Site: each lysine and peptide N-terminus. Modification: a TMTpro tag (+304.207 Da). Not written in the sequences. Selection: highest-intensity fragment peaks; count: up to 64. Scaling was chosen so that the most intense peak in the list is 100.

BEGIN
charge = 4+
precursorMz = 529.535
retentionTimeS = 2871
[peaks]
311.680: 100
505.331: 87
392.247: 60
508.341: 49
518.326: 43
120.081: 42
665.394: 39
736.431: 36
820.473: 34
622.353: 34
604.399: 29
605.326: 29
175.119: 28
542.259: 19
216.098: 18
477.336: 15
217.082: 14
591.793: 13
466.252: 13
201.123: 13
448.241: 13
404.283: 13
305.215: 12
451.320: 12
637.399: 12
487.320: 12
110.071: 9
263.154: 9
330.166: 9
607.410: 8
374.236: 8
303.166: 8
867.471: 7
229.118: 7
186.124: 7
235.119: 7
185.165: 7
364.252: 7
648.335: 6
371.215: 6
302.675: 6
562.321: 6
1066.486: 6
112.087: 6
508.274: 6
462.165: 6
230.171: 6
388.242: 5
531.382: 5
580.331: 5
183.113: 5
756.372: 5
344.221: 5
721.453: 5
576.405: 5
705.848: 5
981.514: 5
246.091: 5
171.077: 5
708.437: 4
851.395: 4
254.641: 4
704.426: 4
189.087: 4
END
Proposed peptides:
* SIVTDLVSQMDPHGRR 0.99
PTMs: only the fixed ones | Backbone bonds with an ion: 11 of 15 | Taxon: Homo sapiens | Residues whose order the peaks leave open: S8-D11, G14-R15
Assignments:
mz,ion
175.12,y1
388.24,y3
263.15,y4 2+
622.35,y5
311.68,y5 2+
542.26,y9 2+
591.79,y10 2+
648.34,y11 2+
705.85,y12 2+
756.37,y13 2+
392.25,b1
505.33,b2
604.40,b3
820.47,b5
371.22,y3-NH3
508.27,y4-NH3
254.64,y4-NH3 2+
605.33,y5-NH3
303.17,y5-NH3 2+
851.40,y7-NH3
1066.49,y9-NH3
487.32,b2-H2O
364.25,a1
477.34,a2
576.41,a3
183.11,internal VT-H2O
189.09,internal TD-CO
201.12,internal VT
216.10,internal SQ
217.08,internal TD
229.12,internal DL
235.12,internal PH
330.17,internal TDL
448.24,internal PHGR
462.17,internal SQMD
110.07,H immonium
112.09,R-NH3 immonium
305.22,intact tag

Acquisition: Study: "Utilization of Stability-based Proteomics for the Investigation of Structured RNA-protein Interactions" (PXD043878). The origin of the sample is Homo sapiens. Experimental condition: strain: LNCaP; material: nuclear lysate. For digestion, trypsin was used. Instrument and fragmentation method: Orbitrap Exploris 480, HCD.